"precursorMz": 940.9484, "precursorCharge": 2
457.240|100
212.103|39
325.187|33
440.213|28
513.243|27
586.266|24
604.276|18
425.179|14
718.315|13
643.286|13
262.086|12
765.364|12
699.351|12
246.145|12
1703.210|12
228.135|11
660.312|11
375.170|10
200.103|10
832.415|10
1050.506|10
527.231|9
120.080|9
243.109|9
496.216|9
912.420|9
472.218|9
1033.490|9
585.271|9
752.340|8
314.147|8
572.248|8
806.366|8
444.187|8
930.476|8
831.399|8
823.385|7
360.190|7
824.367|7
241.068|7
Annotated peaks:
immonium F 120.08
b2 200.10
internal PN 212.10
y2-H2O 228.14
internal QN 243.11
y2 246.15
internal NM[+15.9949] 262.09
internal QNA 314.15
internal PNL 325.19
y3 360.19
internal LNM[+15.9949] 375.17
b4-NH3 425.18
y4-NH3 440.21
y4 457.24
b5-NH3 496.22
b5 513.24
y5 604.28
b6-NH3 643.29
b6 660.31
y6 718.32
b7 823.39
y7 831.40
y8 930.48
b9-NH3 1033.49
b9 1050.51
Assignment: AQQNAFYQVLNM[+15.9949]PNLN, probability 99%
Modifications: oxidation on M12; Elemental formula: C82H125N23O26S; Mass error: -3.4 ppm; Intensity explained: 74%; Bond coverage: 11 of 15; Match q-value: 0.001; Source protein: Immunoglobulin G-binding protein A (spa, P38507); Organism: Staphylococcus aureus; Precursor neutral mass: 1879.882 Da; Order taken from the database: A1-Q2, Q3-A5, L15-N16

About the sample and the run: The biological material was derived from Homo sapiens. Recorded for this sample: strain: SU-DIPG35; material: cultured cells; health: diffuse intrinsic pontine glioma; medium: tumor stem medium; extract: HLA-A2 peptide pull-down (BB7.2); method: Q Exactive Plus, nanoLC-MS/MS DDA. Digestion enzyme: none used.